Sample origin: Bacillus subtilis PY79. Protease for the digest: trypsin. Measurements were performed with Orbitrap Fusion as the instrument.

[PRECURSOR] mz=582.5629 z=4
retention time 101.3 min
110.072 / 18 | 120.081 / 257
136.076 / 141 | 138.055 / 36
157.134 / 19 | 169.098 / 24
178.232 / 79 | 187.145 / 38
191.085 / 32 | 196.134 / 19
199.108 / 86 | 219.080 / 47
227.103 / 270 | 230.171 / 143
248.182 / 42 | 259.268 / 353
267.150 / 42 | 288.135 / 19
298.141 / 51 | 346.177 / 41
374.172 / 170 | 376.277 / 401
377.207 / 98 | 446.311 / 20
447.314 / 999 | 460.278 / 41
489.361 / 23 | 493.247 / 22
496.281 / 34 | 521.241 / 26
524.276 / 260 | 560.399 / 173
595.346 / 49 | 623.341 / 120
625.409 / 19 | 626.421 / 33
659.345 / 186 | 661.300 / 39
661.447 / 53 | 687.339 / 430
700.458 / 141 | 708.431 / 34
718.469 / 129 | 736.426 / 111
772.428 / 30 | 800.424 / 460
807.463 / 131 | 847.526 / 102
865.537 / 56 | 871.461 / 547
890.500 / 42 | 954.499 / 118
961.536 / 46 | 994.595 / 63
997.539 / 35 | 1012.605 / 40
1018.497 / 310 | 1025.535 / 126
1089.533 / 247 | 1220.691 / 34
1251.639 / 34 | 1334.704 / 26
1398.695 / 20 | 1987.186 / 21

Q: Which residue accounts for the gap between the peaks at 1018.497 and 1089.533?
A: For a gap of 71.036, the match is alanine (A), with residue mass 71.037.

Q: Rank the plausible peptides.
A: (+229.16)-M(+15.99)FYLAM(+15.99)APEFFGTIAK(+229.16) - firm, 99%

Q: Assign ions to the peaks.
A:
m/z 376.277: y1
m/z 447.314: y2
m/z 560.399: y3
m/z 661.447: y4
m/z 718.469: y5
m/z 865.537: y6
m/z 1012.605: y7
m/z 377.207: b1
m/z 524.276: b2
m/z 687.339: b3
m/z 800.424: b4
m/z 871.461: b5
m/z 1018.497: b6
m/z 1089.533: b7
m/z 700.458: y5-H2O
m/z 847.526: y6-H2O
m/z 994.595: y7-H2O
m/z 1220.691: y9-H2O
m/z 460.278: b2-CH4SO
m/z 623.341: b3-CH4SO
m/z 736.426: b4-CH4SO
m/z 807.463: b5-CH4SO
m/z 954.499: b6-CH4SO
m/z 1025.535: b7-CH4SO
m/z 1251.639: b9-CH4SO
m/z 1398.695: b10-CH4SO
m/z 496.281: a2
m/z 659.345: a3
m/z 772.428: a4
m/z 169.098: internal AP
m/z 191.085: internal AM(+15.99)-CO
m/z 199.108: internal PE-CO
m/z 219.080: internal AM(+15.99)
m/z 227.103: internal PE
m/z 298.141: internal APE
m/z 374.172: internal PEF
m/z 521.241: internal PEFF
m/z 120.081: immonium F
m/z 136.076: immonium Y
m/z 230.171: tag ion

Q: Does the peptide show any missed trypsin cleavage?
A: None present.